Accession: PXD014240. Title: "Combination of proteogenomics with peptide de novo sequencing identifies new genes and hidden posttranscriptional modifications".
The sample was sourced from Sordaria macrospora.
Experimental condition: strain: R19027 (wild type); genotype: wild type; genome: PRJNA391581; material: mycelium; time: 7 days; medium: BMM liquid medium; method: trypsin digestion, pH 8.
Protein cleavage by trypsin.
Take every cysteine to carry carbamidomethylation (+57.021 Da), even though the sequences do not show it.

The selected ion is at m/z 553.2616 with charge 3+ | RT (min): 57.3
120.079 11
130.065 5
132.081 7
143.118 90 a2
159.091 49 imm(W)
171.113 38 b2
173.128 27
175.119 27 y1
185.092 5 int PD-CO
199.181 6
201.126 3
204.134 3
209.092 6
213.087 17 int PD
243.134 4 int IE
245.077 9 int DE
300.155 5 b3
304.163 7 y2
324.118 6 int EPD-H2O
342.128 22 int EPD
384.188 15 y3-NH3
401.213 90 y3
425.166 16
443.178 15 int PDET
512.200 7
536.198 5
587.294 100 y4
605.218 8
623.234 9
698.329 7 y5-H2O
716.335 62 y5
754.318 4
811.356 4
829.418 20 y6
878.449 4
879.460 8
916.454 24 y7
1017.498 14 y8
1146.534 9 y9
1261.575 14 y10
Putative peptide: GIEPDETSLEWPER
Estimated probability: 0.99
Molecular formula: C72H108N18O27; Matched intensity: 83%; Cleavages seen: 12 of 13; Source protein: Ubiquitin thioesterase OTU (SMACR_03531, A0A8S9A5C9); Location: 99-112; Organism: Sordaria macrospora; Observed mass: 1656.763 Da; Order not shown by the fragments: G1-I2